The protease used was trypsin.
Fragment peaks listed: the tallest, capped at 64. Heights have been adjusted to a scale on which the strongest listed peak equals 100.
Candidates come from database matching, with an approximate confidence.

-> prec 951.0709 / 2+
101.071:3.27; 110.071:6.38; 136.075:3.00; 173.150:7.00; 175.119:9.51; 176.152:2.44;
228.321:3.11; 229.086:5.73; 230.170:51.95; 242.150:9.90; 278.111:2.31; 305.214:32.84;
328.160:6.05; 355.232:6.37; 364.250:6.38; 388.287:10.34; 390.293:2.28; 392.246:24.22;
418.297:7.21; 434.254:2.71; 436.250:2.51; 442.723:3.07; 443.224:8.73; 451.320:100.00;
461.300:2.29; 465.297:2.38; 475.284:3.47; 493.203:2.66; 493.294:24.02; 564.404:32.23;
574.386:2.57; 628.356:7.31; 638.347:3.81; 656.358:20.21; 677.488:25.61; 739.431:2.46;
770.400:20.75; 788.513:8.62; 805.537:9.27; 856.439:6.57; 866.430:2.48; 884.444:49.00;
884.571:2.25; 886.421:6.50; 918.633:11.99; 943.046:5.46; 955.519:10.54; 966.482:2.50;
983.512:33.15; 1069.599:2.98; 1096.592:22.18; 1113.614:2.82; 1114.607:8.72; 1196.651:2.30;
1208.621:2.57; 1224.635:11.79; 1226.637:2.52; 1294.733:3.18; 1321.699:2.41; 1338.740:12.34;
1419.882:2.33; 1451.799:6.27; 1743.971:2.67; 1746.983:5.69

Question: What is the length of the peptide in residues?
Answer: 11 residues.

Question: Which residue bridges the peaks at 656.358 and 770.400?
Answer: The gap amounts to 114.042; the matching residue is asparagine (N) at residue mass 114.043.

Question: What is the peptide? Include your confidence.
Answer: (tmtpro)-STYNNVLQLIK(tmtpro) [0.99]

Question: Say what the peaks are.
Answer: 101.071 [imm. Q], 136.075 [imm. Y], 242.150 [LQ internal], 278.111 [YN internal], 305.214 [cleaved tag], 328.160 [NNV internal], 355.232 [LQL internal], 364.250 [a1+], 392.246 [b1+], 451.320 [y1+], 465.297 [a2+], 475.284 [b2-H2O+], 493.203 [TYNN internal], 493.294 [b2+], 564.404 [y2+], 628.356 [a3+], 638.347 [b3-H2O+], 656.358 [b3+], 677.488 [y3+], 770.400 [b4+], 788.513 [y4-NH3+], 866.430 [b5-H2O+], 884.444 [b5+], 918.633 [y5+], 955.519 [a6+], 966.482 [b6-NH3+], 983.512 [b6+], 1096.592 [b7+]

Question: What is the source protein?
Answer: Intermembrane lipid transfer protein VPS13A (VPS13A, Q96RL7), residues 978 to 988.

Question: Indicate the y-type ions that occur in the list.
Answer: y1, y2, y3 and y5.

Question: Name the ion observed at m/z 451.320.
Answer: m/z 451.320 is identified as y1+, representing the last residue (K), charge 1+.